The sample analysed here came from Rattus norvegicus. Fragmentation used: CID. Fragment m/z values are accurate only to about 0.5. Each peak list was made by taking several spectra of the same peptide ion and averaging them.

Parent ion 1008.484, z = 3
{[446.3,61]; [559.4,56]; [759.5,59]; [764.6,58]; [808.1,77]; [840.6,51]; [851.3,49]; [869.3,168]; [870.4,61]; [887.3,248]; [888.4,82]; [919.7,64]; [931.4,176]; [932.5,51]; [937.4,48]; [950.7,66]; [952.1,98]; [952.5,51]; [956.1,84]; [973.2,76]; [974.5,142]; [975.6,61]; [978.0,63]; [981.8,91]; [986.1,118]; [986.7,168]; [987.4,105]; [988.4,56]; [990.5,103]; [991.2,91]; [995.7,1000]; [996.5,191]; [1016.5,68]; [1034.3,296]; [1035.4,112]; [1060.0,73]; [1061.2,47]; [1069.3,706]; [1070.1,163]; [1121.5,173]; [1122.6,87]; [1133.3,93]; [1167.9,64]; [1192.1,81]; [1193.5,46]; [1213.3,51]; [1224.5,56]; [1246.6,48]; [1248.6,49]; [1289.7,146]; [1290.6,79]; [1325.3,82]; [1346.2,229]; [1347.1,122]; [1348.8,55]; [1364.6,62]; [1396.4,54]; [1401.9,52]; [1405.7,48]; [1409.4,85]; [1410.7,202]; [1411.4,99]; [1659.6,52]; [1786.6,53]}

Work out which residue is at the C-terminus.
Lysine, i.e. K.

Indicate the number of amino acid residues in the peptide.
26 residues.

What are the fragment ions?
446.3: y4, 559.4: y5, 759.5: y7, 764.6: y13++, 808.1: y14++, 869.3: b8-H2O, 870.4: b8-H2O isotope, 887.3: b8, 888.4: b8 isotope, 952.1: b16++, 974.5: y9, 975.6: y9 isotope, 995.7: y17++, 1034.3: b9, 1035.4: b9 isotope, 1060.0: y18-H2O++, 1069.3: y18++, 1121.5: y10, 1122.6: y10 isotope, 1133.3: b19++, 1192.1: y20++, 1246.6: b11, 1248.6: y21++, 1289.7: b22++, 1346.2: b23++, 1364.6: y12, 1409.4: b12, 1410.7: b24++, 1659.6: b14

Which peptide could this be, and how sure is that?
LTPSELDMFPDYSYGWFNTSLLLEGK (confidence 0.99)

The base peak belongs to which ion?
The ion at m/z 995.7 is y17++, corresponding to the last 17 residues (PDYSYGWFNTSLLLEGK), charge 2+.